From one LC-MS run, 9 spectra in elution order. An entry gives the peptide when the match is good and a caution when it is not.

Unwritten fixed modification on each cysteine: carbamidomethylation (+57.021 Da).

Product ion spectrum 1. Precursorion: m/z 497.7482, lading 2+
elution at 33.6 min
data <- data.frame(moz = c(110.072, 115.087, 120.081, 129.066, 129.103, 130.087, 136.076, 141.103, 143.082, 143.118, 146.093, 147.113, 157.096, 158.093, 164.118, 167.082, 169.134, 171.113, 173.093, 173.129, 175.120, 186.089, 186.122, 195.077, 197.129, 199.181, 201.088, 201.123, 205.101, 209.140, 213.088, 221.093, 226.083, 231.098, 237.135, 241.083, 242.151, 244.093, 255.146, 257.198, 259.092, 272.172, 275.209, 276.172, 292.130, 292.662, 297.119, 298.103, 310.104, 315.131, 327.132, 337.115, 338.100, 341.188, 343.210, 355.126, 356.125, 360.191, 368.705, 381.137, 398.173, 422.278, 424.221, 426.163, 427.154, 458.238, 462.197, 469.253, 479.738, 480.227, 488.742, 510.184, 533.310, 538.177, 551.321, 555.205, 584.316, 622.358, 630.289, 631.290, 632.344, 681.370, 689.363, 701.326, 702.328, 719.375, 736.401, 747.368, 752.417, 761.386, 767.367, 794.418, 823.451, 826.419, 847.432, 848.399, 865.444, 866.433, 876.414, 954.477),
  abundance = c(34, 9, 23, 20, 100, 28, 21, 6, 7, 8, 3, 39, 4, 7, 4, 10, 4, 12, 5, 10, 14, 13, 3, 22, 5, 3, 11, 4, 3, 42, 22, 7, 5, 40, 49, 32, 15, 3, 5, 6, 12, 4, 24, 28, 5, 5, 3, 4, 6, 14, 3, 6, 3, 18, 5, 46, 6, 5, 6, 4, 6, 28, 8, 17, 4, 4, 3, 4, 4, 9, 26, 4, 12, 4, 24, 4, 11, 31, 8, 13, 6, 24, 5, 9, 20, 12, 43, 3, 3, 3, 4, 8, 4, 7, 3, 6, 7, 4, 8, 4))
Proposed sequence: EENAEFKK
Est. probability: 99%
Lower-ranked matches: none
Calculated monoisotopic mass: 993.4767 Da | Precursor error: +5.1 ppm | Matched intensity: 47% | Bonds covered: 7 of 7 | Protein match: Serine hydroxymethyltransferase (692975, Q2F5L3) | Order not shown by the fragments: none
Peak annotations: y1 at 147.113 | y2 at 275.209 | y3 at 422.278 | y4 at 551.321 | y5 at 622.358 | y6 at 736.401 | y6²⁺ at 368.705 | y7 at 865.444 | b2 at 259.092 | y1-H2O at 129.103 | y1-NH3 at 130.087 | y2-H2O at 257.198 | y4-H2O at 533.310 | y6-NH3 at 719.375 | y6-NH3²⁺ at 360.191 | y7-H2O at 847.432 | y7-H2O²⁺ at 424.221 | b2-H2O at 241.083 | b3-H2O at 355.126 | b4-H2O at 426.163 | b5-H2O at 555.205 | a2 at 231.098 | precursor-H2O²⁺ at 488.742 | ENA-H2O internal at 297.119 | ENA internal at 315.131 | NAEF internal at 462.197 | imm F at 120.081

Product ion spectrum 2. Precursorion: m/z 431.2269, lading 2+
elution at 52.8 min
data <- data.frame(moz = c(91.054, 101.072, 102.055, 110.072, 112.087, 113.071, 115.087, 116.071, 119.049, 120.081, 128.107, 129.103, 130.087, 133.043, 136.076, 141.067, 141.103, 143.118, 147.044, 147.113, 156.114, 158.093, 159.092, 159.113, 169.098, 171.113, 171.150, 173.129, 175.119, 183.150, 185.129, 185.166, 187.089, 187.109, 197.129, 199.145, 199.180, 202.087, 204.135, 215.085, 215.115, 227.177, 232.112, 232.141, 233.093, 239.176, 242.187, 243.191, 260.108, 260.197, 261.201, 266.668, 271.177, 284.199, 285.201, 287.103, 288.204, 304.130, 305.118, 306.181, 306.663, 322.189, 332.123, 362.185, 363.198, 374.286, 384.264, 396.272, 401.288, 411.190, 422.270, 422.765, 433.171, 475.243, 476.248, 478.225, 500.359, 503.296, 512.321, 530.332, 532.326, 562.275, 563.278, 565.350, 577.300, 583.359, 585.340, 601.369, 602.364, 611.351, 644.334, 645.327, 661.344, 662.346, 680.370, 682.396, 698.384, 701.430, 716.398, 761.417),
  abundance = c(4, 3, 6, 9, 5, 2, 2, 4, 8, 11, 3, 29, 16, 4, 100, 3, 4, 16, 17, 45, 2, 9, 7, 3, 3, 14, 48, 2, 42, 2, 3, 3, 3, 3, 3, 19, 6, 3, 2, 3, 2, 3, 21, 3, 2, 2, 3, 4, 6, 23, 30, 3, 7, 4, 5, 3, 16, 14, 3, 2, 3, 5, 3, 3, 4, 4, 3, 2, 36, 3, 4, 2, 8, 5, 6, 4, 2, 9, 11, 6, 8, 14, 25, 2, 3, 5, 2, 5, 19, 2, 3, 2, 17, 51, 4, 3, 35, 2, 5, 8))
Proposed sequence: YD(-18.01)AELIR
Est. probability: 85%
Lower-ranked matches: none of these, 15%
Calculated monoisotopic mass: 860.4392 Da | Precursor error: +0.0 ppm | Matched intensity: 32% | Bonds covered: 6 of 6 | Order not shown by the fragments: none
Peak annotations: y1 at 175.119 | y2 at 288.204 | y3 at 401.288 | y4 at 530.332 | y5 at 601.369 | y6 at 698.384 | b3 at 332.123 | y1-NH3 at 158.093 | y2-NH3 at 271.177 | y3-NH3 at 384.264 | y4-H2O at 512.321 | y5-H2O at 583.359 | y6-H2O at 680.370 | a2 at 233.093 | a3 at 304.130 | D(-18.01)AEL internal at 411.190 | imm E at 102.055 | imm R-NH3 at 112.087 | imm Y at 136.076

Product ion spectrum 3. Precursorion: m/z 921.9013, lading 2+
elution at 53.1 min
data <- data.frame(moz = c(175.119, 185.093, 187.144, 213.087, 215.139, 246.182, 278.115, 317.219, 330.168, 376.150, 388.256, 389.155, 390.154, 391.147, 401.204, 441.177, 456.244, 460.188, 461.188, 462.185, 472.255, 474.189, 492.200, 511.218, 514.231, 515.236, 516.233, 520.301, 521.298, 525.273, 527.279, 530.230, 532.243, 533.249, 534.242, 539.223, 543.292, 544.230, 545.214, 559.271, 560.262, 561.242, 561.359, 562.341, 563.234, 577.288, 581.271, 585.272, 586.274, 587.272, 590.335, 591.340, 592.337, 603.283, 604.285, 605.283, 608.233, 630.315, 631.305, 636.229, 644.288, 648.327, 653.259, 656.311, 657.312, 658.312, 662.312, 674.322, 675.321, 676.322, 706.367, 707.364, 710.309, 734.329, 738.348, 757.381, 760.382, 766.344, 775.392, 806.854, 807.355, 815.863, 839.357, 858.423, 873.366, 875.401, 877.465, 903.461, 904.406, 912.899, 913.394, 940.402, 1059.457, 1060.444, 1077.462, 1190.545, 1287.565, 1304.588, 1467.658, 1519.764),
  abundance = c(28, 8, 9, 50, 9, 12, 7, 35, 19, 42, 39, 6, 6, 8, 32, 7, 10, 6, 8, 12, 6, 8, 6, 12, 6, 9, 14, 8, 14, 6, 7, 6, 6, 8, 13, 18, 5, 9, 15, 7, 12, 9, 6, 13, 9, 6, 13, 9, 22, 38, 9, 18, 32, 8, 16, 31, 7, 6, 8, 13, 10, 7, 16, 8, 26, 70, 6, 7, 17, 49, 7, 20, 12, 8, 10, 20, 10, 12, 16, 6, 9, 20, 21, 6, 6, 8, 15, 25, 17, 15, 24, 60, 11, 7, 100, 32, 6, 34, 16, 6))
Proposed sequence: PDYYNLHTEENYER
Est. probability: 99%
Lower-ranked matches: none
Calculated monoisotopic mass: 1841.7857 Da | Precursor error: +1.3 ppm | Matched intensity: 38% | Bonds covered: 10 of 13 | Order not shown by the fragments: P1-D2, N11-E13
Peak annotations: y1 at 175.119 | y4 at 581.271 | y5 at 710.309 | y6 at 839.357 | y7 at 940.402 | y8 at 1077.462 | y9 at 1190.545 | y10 at 1304.588 | y11 at 1467.658 | y11²⁺ at 734.329 | y12²⁺ at 815.863 | b2 at 213.087 | b3 at 376.150 | b5 at 653.259 | b6 at 766.344 | y8-H2O at 1059.457 | y8-NH3 at 1060.444 | y8-H2O²⁺ at 530.230 | y10-NH3 at 1287.565 | y10-NH3²⁺ at 644.288 | y12-H2O²⁺ at 806.854 | y12-NH3²⁺ at 807.355 | b5-NH3 at 636.229 | a2 at 185.093 | a6 at 738.348 | precursor-H2O²⁺ at 912.899 | precursor-NH3²⁺ at 913.394 | YN internal at 278.115 | YYN internal at 441.177

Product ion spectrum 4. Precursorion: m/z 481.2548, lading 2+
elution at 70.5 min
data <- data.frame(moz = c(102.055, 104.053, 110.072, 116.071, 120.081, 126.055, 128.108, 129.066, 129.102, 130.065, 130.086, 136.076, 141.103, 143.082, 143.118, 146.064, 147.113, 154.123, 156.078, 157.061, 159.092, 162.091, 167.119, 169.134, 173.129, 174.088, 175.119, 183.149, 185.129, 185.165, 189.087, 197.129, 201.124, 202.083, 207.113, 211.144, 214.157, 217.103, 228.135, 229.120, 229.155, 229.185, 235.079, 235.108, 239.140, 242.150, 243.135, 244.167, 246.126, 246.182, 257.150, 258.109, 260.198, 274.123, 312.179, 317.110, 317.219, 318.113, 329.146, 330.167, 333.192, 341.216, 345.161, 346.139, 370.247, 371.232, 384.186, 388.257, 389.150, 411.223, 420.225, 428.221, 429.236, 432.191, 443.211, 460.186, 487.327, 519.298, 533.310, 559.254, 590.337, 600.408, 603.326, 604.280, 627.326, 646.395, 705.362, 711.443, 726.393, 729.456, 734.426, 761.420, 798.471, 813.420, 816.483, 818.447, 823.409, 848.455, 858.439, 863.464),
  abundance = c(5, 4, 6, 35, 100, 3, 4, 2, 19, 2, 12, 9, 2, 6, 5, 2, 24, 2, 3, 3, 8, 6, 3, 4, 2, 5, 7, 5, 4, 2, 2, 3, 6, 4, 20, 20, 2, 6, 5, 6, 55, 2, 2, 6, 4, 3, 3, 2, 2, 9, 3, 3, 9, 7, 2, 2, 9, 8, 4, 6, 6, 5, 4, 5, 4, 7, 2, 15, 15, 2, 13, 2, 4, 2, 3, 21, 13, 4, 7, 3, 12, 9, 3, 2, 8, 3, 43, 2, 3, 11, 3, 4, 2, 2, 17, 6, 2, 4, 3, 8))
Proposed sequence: (+42.01)-TIDAMAAVK
Est. probability: 90%
Lower-ranked matches: none
Calculated monoisotopic mass: 960.4950 Da | Precursor error: +0.0 ppm | Matched intensity: 38% | Bonds covered: 8 of 8 | Order not shown by the fragments: none
Peak annotations: y1 at 147.113 | y2 at 246.182 | y3 at 317.219 | y4 at 388.257 | y5 at 519.298 | y6 at 590.337 | y7 at 705.362 | y8 at 818.447 | b2 at 257.150 | b4 at 443.211 | y1-H2O at 129.102 | y1-NH3 at 130.086 | y4-H2O at 370.247 | y4-NH3 at 371.232 | b2-H2O at 239.140 | a1 at 116.071 | a2 at 229.155 | AAV internal at 242.150 | AMA internal at 274.123 | DAM internal at 318.113 | AMAA internal at 345.161 | DAMA internal at 389.150 | imm M at 104.053

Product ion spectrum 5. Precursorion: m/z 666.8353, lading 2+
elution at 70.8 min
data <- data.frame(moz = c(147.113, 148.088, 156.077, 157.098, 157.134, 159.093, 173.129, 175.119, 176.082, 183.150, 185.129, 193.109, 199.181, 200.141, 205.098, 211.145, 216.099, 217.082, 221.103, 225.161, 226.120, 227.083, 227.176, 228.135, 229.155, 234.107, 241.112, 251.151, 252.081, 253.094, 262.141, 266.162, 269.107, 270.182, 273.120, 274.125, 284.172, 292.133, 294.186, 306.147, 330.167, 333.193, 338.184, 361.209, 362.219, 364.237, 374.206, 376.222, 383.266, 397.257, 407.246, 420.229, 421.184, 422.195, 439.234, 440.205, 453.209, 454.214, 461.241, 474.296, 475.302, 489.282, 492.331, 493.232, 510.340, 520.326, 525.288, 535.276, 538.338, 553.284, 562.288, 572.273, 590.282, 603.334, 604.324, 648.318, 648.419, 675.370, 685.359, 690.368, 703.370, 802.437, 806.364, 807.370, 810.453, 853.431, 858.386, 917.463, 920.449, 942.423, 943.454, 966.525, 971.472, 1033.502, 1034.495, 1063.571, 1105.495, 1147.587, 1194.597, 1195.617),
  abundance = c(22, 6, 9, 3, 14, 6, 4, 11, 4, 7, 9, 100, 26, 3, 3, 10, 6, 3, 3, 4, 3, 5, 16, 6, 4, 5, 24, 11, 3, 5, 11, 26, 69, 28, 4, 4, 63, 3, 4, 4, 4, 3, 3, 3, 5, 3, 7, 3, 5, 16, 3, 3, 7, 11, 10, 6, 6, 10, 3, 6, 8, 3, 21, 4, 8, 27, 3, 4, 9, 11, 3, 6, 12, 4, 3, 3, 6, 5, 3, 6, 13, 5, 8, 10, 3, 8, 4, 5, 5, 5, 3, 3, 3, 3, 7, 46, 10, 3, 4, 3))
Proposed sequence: HMPLYSELVDK with an M+1 precursor
Est. probability: 90%
Lower-ranked matches: none
Calculated monoisotopic mass: 1330.6591 Da | Matched intensity: 27% | Bonds covered: 10 of 10 | Protein match: Adenosine kinase (692855, Q2F635) | Order not shown by the fragments: none
Peak annotations: y1 at 147.113 | y2 at 262.141 | y3 at 361.209 | y4 at 474.296 | y5 at 603.334 | y6 at 690.368 | y7 at 853.431 | y8 at 966.525 | y9 at 1063.571 | y10 at 1194.597 | b2 at 269.107 | b7 at 858.386 | b8 at 971.472 | b4-H2O at 461.241 | a2 at 241.112 | SEL internal at 330.167 | PLY internal at 374.206 | LYSE internal at 493.232 | PLYSE internal at 590.282 | PLYSEL internal at 703.370

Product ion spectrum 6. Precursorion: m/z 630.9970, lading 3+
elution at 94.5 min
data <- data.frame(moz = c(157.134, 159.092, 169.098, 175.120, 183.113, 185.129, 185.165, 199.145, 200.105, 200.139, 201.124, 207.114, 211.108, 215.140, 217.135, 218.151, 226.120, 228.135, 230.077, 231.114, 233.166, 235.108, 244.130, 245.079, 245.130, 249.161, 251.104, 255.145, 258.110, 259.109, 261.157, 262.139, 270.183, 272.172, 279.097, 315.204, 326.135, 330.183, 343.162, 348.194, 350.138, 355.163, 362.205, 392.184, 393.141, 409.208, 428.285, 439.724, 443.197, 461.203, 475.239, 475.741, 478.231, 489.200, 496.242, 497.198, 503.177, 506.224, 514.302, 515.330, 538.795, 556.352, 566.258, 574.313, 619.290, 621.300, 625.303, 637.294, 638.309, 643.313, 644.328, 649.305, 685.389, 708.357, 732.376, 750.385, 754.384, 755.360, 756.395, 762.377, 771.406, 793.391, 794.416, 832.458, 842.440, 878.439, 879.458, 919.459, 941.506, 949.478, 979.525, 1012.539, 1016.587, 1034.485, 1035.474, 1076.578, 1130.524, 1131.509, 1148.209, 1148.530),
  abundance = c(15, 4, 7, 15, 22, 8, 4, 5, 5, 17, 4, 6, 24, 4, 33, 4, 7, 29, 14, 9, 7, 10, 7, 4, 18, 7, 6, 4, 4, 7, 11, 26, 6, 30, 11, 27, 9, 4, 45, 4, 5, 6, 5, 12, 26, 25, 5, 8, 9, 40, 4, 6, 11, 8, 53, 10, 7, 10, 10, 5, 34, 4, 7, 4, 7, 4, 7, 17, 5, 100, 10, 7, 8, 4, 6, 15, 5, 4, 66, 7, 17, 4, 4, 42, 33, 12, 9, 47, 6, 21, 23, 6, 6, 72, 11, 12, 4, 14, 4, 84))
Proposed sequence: ELDHAAIQAVAQELEPR with an M+1 precursor
Est. probability: 99%
Lower-ranked matches: none
Calculated monoisotopic mass: 1888.9643 Da | Matched intensity: 16% | Bonds covered: 10 of 16 | Order not shown by the fragments: E1-A5, Q12-E13, L14-E15
Peak annotations: y1 at 175.120 | y2 at 272.172 | y4 at 514.302 | y6 at 771.406 | y7 at 842.440 | y8 at 941.506 | y9 at 1012.539 | b5 at 566.258 | b6 at 637.294 | b7 at 750.385 | b8 at 878.439 | b8²⁺ at 439.724 | b9 at 949.478 | b9²⁺ at 475.239 | y2-NH3 at 255.145 | y6-NH3 at 754.384 | b6-H2O at 619.290 | b7-H2O at 732.376 | a2 at 215.140 | b9²⁺+i at 475.741

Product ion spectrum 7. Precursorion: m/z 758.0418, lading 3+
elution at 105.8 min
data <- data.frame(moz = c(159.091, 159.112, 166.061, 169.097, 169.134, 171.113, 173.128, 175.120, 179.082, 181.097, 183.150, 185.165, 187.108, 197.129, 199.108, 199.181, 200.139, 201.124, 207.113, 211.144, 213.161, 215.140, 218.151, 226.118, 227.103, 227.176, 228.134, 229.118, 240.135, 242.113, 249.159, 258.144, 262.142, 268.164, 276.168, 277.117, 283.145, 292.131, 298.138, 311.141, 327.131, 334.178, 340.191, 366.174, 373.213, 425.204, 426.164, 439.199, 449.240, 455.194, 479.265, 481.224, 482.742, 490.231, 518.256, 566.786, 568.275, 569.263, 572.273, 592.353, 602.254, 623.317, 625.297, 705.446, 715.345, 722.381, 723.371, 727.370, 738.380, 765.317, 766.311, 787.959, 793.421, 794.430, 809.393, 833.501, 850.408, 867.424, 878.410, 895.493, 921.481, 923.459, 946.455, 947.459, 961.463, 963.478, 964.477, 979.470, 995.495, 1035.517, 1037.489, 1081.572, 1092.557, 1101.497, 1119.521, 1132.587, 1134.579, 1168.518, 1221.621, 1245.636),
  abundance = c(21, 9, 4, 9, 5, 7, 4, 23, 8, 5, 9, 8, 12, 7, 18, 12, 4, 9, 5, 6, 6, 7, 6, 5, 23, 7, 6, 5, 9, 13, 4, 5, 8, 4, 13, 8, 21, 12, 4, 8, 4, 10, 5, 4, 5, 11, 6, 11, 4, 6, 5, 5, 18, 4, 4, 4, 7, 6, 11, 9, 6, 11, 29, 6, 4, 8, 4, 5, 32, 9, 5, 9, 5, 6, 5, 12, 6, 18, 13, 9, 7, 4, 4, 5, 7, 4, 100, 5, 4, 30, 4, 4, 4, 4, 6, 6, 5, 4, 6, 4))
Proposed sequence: FYQYYLTASVAPELGYETR with an M+1 precursor
Est. probability: 99%
Lower-ranked matches: none
Calculated monoisotopic mass: 2270.0895 Da | Matched intensity: 59% | Bonds covered: 16 of 18 | Order not shown by the fragments: F1-Y2, Y16-E17
Peak annotations: y1 at 175.120 | y2 at 276.168 | y4 at 568.275 | y5 at 625.297 | y6 at 738.380 | y7 at 867.424 | y8 at 964.477 | y8²⁺ at 482.742 | y9 at 1035.517 | y9²⁺ at 518.256 | y10 at 1134.579 | y11 at 1221.621 | b2 at 311.141 | b3 at 439.199 | b4 at 602.254 | b5 at 765.317 | b6 at 878.410 | b7 at 979.470 | y7-NH3 at 850.408 | y7-H2O²⁺ at 425.204 | y8-H2O at 946.455 | y8-NH3 at 947.459 | b9-H2O at 1119.521 | a2 at 283.145 | SV-CO internal at 159.112 | AP internal at 169.097 | VA internal at 171.113 | SV internal at 187.108 | LT-H2O internal at 197.129 | PE-CO internal at 199.108 | LT internal at 215.140 | PE internal at 227.103 | ASV-H2O internal at 240.135 | ASV internal at 258.144 | YQ internal at 292.131 | APE internal at 298.138 | LGY internal at 334.178 | PEL internal at 340.191 | YLTA internal at 449.240 | YQY internal at 455.194

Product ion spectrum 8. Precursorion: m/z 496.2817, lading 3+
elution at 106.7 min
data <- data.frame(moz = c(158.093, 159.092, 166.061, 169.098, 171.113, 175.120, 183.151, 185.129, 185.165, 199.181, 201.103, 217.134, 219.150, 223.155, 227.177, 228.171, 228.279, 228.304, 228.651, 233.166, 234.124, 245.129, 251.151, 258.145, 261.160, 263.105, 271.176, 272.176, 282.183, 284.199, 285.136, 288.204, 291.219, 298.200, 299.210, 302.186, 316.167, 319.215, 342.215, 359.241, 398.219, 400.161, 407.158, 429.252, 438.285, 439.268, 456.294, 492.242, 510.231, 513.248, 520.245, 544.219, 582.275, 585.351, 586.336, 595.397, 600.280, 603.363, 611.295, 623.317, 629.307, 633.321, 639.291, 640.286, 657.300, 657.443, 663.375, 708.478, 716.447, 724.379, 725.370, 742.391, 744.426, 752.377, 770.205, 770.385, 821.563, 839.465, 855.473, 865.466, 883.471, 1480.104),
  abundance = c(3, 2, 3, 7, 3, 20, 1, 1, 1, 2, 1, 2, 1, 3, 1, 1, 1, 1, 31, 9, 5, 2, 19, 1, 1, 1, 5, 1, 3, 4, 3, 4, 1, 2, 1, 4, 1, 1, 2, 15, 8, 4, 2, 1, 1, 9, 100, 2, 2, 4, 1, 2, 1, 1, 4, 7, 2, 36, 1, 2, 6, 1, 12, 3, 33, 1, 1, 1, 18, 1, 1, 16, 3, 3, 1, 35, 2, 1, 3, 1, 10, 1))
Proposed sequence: LHFDSGILFPALR with an M+1 precursor
Est. probability: 99%
Lower-ranked matches: none
Calculated monoisotopic mass: 1484.8140 Da | Matched intensity: 88% | Bonds covered: 11 of 12 | Protein match: Glutathione S-transferase 11 (100141444, B0LKP4) | Order not shown by the fragments: L1-H2
Peak annotations: y1 at 175.120 | y2 at 288.204 | y3 at 359.241 | y4 at 456.294 | y4²⁺ at 228.651 | y5 at 603.363 | y5²⁺ at 302.186 | y6 at 716.447 | b2 at 251.151 | b3 at 398.219 | b4 at 513.248 | b5 at 600.280 | b6 at 657.300 | b7 at 770.385 | b8 at 883.471 | y1-NH3 at 158.093 | y2-NH3 at 271.176 | y3-NH3 at 342.215 | y4-H2O at 438.285 | y4-NH3 at 439.268 | y5-NH3 at 586.336 | b5-H2O at 582.275 | b6-H2O at 639.291 | b7-H2O at 752.377 | b8-H2O at 865.466 | a2 at 223.155 | a6 at 629.307 | a7 at 742.391 | a8 at 855.473 | PA internal at 169.098 | GI internal at 171.113 | AL internal at 185.129 | IL-CO internal at 199.181 | FP-CO internal at 217.134 | IL internal at 227.177 | LF-CO internal at 233.166 | FP internal at 245.129 | SGI internal at 258.145 | LF internal at 261.160 | FD internal at 263.105 | PAL internal at 282.183 | GIL internal at 284.199 | HF internal at 285.136 | FPA internal at 316.167 | HFD internal at 400.161 | FDSG internal at 407.158 | LFPA internal at 429.252

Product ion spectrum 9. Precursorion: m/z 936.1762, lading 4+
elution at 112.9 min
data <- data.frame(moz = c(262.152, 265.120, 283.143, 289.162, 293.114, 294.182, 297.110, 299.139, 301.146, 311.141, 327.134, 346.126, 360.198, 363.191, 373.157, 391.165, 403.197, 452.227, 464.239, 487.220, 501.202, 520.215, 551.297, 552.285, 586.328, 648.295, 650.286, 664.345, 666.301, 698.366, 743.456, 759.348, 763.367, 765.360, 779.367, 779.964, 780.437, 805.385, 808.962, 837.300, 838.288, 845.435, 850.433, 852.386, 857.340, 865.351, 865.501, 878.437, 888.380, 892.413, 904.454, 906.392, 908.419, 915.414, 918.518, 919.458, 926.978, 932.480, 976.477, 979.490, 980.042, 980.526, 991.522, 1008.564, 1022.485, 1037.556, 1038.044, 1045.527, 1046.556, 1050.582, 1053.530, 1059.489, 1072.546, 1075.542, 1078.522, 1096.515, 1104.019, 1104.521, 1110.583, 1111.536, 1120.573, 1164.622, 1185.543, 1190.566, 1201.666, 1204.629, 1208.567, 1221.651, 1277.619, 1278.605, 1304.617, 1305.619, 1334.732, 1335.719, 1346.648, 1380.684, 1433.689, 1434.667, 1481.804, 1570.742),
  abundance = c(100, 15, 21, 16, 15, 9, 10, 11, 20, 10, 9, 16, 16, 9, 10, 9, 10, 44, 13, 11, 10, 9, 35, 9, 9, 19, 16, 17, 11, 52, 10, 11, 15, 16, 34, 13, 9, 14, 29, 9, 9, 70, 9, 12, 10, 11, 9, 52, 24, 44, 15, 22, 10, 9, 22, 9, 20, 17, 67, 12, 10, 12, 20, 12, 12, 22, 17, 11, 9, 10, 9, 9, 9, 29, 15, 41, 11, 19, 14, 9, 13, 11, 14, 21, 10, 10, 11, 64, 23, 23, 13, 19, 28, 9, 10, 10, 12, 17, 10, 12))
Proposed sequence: LTYFTEDIGM(+15.99)NAYYYYFHSHLPFWW(+15.99)TSEK
Est. probability: 35%
Lower-ranked matches: none of these, 65%
Peak annotations: y3 at 363.191 | y4 at 464.239 | y5 at 666.301 | y6 at 852.386 | y8 at 1096.515 | y10 at 1346.648 | y11 at 1433.689 | y12 at 1570.742 | y15²⁺ at 1022.485 | y16²⁺ at 1104.019 | y17²⁺ at 1185.543 | y5-H2O at 648.295 | b3-H2O at 360.198 | y16²⁺+i at 1104.521

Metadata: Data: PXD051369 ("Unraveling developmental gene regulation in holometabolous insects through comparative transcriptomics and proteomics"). The sample under study is from Bombyx mori. Sample conditions: material: whole animal; time: pupa, day 3 post-pupation; stage: pupa. Enzyme used for proteolysis: trypsin. Peptides were fragmented with HCD and the spectra were recorded on Orbitrap Exploris 480.